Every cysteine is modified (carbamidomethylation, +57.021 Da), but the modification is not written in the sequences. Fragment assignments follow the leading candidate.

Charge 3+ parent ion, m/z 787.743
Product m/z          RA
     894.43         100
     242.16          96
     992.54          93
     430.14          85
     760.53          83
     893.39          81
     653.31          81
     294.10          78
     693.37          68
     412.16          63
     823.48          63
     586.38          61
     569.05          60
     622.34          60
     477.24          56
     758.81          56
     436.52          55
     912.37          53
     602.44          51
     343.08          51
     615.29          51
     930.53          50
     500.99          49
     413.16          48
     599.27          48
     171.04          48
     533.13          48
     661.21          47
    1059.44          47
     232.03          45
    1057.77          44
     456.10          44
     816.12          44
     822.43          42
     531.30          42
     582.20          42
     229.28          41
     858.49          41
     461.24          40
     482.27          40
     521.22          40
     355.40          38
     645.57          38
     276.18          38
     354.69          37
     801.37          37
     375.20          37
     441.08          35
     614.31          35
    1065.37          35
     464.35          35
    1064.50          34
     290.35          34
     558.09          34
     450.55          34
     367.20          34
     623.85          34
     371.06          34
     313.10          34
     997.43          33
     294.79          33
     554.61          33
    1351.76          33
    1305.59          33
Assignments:
242.16 → b2
276.18 → y2-H2O
294.10 → y2
375.20 → y3-H2O
464.35 → y4
521.22 → y5
599.27 → b5
622.34 → y6
653.31 → y13²⁺
693.37 → y7
822.43 → y8
893.39 → y9
992.54 → y10
Likeliest peptide: QLLEDCVAQIQAVAEATGAVFK
Confidence in the match: very strong, 99%
Elemental formula: C103H169N27O34S
Calculated mass: 2360.2046 Da
Share of listed intensity explained: 25%
Bond coverage: 11 of 21
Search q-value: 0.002
Protein match: Small ribosomal subunit protein uS10 domain-containing protein (CHLRE_03g195650v5, A8IWQ1)
Residues: 82-103
Order taken from the database: Q1-L2, L3-D5, C6-Q9, I10-A12, A19-V20, F21-K22

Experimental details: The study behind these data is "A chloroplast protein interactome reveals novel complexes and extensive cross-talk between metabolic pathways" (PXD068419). The sample analysed here came from Chlamydomonas reinhardtii. Conditions of this sample: material: cells; genotype: expressing Venus-3xFLAG-tagged chloroplast protein; treatment: anti-FLAG affinity purification; medium: TP medium, air bubbling, 150 umol photons m-2 s-1 light; extract: FLAG pull-down eluate, in-gel tryptic digest. Digested with trypsin. Acquisition was done on Orbitrap Fusion Lumos. Expect fragment mass errors of up to 0.5 m/z.